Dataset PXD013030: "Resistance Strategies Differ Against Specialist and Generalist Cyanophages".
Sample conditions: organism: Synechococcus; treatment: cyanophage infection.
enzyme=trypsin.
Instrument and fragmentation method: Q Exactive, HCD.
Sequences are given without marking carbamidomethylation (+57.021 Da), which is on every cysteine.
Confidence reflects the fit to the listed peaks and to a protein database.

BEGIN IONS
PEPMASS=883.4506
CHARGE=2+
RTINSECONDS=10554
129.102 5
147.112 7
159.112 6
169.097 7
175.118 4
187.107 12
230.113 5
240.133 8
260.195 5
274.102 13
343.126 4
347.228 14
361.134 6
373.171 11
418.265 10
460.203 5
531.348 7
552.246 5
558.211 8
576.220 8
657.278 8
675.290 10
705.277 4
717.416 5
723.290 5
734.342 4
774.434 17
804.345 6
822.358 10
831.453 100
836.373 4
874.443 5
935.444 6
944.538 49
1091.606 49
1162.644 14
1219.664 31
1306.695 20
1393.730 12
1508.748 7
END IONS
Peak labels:
| m/z | ion |
|---|---|
| 147.112 | y1+ |
| 260.195 | y2+ |
| 347.228 | y3+ |
| 418.265 | y4+ |
| 531.348 | y5+ |
| 717.416 | y7+ |
| 774.434 | y8+ |
| 831.453 | y9+ |
| 944.538 | y10+ |
| 1091.606 | y11+ |
| 1162.644 | y12+ |
| 1219.664 | y13+ |
| 1306.695 | y14+ |
| 1393.730 | y15+ |
| 1508.748 | y16+ |
| 187.107 | b2+ |
| 373.171 | b4+ |
| 460.203 | b5+ |
| 675.290 | b8+ |
| 822.358 | b9+ |
| 935.444 | b10+ |
| 129.102 | y1-H2O+ |
| 169.097 | b2-H2O+ |
| 240.133 | b3-H2O+ |
| 657.278 | b8-H2O+ |
| 804.345 | b9-H2O+ |
| 159.112 | a2+ |
| 874.443 | precursor-H2O++ |
| 274.102 | internal-SAD |
| 361.134 | internal-SADS |
Leading candidate: VSADSSGAFIGGGELASLK
How sure: firm
Other candidates: none close
PTMs: none
Error: -1.6 ppm
Share of listed intensity explained: 90%
Cleavages seen: 16 of 18
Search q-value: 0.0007
Observed mass: 1764.887 Da
Termini: one end was not made by the enzyme
Residues whose order the peaks leave open: V1-S2, G13-E14